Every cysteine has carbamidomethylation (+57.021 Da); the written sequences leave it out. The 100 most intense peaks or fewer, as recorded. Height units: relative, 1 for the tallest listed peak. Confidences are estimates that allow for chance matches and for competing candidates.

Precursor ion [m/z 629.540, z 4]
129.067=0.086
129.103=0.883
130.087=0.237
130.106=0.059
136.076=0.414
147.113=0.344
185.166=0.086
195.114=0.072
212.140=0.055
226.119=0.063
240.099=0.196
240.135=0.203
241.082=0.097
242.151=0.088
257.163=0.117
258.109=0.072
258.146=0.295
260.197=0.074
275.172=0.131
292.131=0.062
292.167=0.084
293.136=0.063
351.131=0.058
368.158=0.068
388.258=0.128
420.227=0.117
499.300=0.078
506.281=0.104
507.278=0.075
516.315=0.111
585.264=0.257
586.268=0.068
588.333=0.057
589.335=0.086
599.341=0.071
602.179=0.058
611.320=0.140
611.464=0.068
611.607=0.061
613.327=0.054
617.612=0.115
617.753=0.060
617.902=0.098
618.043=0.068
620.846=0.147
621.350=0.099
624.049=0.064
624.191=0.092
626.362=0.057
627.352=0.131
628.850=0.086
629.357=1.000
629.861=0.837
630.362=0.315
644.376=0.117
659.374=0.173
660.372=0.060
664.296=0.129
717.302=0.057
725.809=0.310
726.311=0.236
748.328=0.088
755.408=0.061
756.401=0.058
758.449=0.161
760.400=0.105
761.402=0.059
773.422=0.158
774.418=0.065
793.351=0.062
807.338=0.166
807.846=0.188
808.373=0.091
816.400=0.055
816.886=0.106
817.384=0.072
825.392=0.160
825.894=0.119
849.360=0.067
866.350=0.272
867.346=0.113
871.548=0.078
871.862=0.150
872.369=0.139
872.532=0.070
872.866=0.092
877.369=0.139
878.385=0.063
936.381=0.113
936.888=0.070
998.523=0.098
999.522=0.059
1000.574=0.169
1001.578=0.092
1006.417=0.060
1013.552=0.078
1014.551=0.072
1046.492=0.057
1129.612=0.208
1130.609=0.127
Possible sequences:
1) KYQEDSDPERSDYEEQQLQK [0.99]
Modifications: none
Formula: C105H159N29O43
Explained intensity: 45%
Bond coverage: 12 of 19
Taxon: Homo sapiens
Precursor neutral mass: 2514.131 Da
Order not fixed by the main ion series: K1-Y2, E4-D5, S6-D7, P8-D12
Fragment annotation:
| m/z | ion |
|---|---|
| 129.103 | y1-H2O |
| 136.076 | Imm-Y |
| 147.113 | y1 |
| 725.809 | b12 2+ |
| 258.146 | y2-NH3 |
| 866.350 | b7 |
| 585.264 | internal-PERSD |
| 130.087 | y1-NH3 |
| 726.311 | b12 2+ M+1 |
| 807.846 | b13 2+ M+1 |
| 807.338 | b13 2+ |
| 825.392 | y13 2+ |
| 773.422 | y6 |
| 871.862 | b14 2+ |
| 872.369 | b14 2+ M+1 |
| 627.352 | y5-NH3 |
| 275.172 | y2 |
| 664.296 | b5 |
| 388.258 | y3 |
| 825.894 | y13 2+ M+1 |
| 257.163 | y2-H2O |
| 644.376 | y5 |
| 420.227 | b3 |
| 867.346 | b7 M+1 |
| 936.381 | b15 2+ |
| 516.315 | y4 |
| 816.886 | y13-NH3 2+ |
| 872.866 | b14 2+ M+2 |
| 748.328 | internal-PERSDY |
| 292.167 | b2 |
| 817.384 | y13-NH3 2+ M+1 |
| 936.888 | b15 2+ M+1 |
| 586.268 | internal-PERSD M+1 |
| 755.408 | y6-H2O |
| 130.106 | y1-H2O M+1 |
| 717.302 | b12-NH3 2+ |

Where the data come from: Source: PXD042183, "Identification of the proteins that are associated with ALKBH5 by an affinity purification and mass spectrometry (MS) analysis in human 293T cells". This one is from Homo sapiens. Sample details: strain: HEK293T; material: nuclear extract; genotype: overexpression of HA-tagged ALKBH5; treatment: anti-HA affinity purification (bait HA-ALKBH5); medium: DMEM with 10% fetal bovine serum; extract: anti-HA immunoprecipitate, in-gel. Digested with trypsin. Peptides were fragmented with HCD and the spectra were recorded on Q Exactive.